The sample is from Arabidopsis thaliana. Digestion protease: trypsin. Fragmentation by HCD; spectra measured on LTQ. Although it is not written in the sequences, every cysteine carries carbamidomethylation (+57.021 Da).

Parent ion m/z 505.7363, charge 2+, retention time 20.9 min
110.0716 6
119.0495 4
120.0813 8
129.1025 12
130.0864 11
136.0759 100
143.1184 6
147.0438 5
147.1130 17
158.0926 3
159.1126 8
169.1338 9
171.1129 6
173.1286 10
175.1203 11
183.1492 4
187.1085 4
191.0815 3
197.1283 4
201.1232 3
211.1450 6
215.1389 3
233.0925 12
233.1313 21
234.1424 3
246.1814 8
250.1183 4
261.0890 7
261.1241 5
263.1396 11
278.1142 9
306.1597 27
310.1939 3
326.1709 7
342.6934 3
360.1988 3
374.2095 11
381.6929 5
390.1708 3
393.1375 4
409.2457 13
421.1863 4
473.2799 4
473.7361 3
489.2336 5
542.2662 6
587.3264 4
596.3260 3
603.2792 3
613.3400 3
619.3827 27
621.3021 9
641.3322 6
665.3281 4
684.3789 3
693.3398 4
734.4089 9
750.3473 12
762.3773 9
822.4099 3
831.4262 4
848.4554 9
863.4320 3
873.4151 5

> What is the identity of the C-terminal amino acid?
Arginine, symbol R.

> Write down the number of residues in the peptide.
The peptide has 8 residues.

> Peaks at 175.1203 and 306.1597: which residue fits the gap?
The residue matching the gap of 131.0394 is methionine (M), residue mass 131.0405.

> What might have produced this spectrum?
1. M(ox)LESLDMR - 99%

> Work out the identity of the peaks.
* 175.1203 = y1
* 306.1597 = y2
* 421.1863 = y3
* 621.3021 = y5
* 750.3473 = y6
* 863.4320 = y7
* 261.1241 = b2
* 390.1708 = b3
* 158.0926 = y1-NH3
* 197.1283 = b2-CH4SO
* 326.1709 = b3-CH4SO
* 233.1313 = a2
* 473.7361 = parent-CH4SO^2
Apparently also in the isolation window: YNDPIYVK (2+, m/z 506.26): y1 147.1130, y2 246.1814, b2 278.1142, y3 409.2457, b5 603.2792, y5 619.3827, y6 734.4089, y7 848.4554